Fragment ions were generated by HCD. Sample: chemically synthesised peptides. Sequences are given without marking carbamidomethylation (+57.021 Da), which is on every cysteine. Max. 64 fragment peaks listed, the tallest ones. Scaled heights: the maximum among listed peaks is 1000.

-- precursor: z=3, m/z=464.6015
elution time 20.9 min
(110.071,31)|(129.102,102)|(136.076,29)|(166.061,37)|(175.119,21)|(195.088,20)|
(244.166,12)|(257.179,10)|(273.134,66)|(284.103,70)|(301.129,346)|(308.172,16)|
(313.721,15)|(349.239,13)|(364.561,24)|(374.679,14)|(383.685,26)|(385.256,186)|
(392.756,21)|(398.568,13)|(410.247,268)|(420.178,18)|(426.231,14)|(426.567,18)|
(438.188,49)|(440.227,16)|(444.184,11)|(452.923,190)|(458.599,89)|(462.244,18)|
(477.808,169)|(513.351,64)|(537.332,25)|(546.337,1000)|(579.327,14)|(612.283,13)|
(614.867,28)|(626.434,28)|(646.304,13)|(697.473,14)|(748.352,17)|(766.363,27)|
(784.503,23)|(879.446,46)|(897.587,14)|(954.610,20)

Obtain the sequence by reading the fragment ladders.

Precursor m/z 464.6015, charge 3+, neutral mass 1390.783 Da.

Stepping through the y ions from the C-terminus, beginning from water plus a proton (19.018):
y1 175.119: +156.101 = R
y3 385.256: +210.137 = a gap that fits L/I + P (order open)
y4 513.351: +128.095 = K
y5 626.434: +113.083 = L/I
y6 697.473: +71.039 = A
y7 784.503: +87.030 = S
y8 897.587: +113.084 = L/I
y9 954.610: +57.023 = G
From: last y ion; to: whole peptide (MH+); difference: 437.18 = unidentified residues

b series, reading in from the N-terminus, initial value a proton (1.007):
b2 301.129: +300.122 = a gap that fits H + Y, or N + W (order open)
b3 438.188: +137.059 = H
b? 766.363: +328.175 = unidentified residues
b? 879.446: +113.083 = L/I

Combined: [gap 300.122]HGLSALK[gap 210.137]R. These steps give only the mass of each gap. Each L may be isoleucine.

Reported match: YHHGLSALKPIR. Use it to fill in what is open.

Gap 300.122 -> YH (300.122)
Gap 210.137 -> PI (210.137)
The peptide's calculated mass is 1390.783 Da.

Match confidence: almost certain, 99%
Ions assigned:
546.34 y10++
301.13 b2
410.25 y11+++
385.26 y3
477.81 y9++
458.60 prec-H2O+++
273.13 a2
513.35 y4
438.19 b3
879.45 b8
110.07 imm H
136.08 imm Y
626.43 y5
614.87 y11++
766.36 b7
383.69 b7++
537.33 y10-H2O++
364.56 y10+++
784.50 y7
392.76 y7++
175.12 y1
195.09 internal HG
954.61 y9
420.18 b3-H2O
748.35 b7-H2O
440.23 b8++
308.17 internal HGL
313.72 y5++
697.47 y6
374.68 b7-H2O++
897.59 y8
349.24 y6++
257.18 y4++